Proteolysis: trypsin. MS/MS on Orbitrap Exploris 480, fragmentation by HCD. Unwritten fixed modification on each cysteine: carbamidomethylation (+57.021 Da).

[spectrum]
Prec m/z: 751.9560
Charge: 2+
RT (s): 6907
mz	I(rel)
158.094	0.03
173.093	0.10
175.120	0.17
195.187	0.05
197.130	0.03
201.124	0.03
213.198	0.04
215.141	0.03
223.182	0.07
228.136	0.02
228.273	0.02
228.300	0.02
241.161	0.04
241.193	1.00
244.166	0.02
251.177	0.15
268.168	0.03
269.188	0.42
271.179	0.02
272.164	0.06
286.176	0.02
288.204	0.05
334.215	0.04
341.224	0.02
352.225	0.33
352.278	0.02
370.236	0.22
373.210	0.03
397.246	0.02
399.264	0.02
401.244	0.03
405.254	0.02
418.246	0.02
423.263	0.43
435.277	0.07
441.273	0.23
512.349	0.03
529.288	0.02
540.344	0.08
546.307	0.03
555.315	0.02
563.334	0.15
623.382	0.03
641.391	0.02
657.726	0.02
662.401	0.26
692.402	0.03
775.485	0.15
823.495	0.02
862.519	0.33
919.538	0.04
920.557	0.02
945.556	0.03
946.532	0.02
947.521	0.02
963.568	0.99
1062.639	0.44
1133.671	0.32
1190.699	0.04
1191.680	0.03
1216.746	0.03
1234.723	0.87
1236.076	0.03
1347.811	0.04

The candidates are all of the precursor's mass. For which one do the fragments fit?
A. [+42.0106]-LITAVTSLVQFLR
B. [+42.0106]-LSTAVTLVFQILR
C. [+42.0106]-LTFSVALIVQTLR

A, that is, [+42.0106]-LITAVTSLVQFLR. A count of matched b and y ions gives 17 for A, 4 for B and 3 for C.

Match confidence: fairly confident
Peak labels: y1-NH3 158.094, int(TA) 173.093, y1 175.120, int(IT-H2O) 197.130, int(VT) 201.124, int(IT) 215.141, int(VQ) 228.136, a2 241.193, b2-H2O 251.177, int(ITA-H2O) 268.168, b2 269.188, y2-NH3 271.179, int(TAV) 272.164, int(ITA) 286.176, y2 288.204, b3-H2O 352.225, b3 370.236, int(TAVT) 373.210, int(VTSL) 401.244, y3-NH3 418.246, b4-H2O 423.263, y3 435.277, b4 441.273, a5 512.349, b5 540.344, y4-NH3 546.307, y4 563.334, b6-H2O 623.382, b6 641.391, y5 662.401, y6 775.485, b8-H2O 823.495, y7 862.519, y8-H2O 945.556, y8-NH3 946.532, y8 963.568, y9 1062.639, y10 1133.671, y11 1234.723, y12 1347.811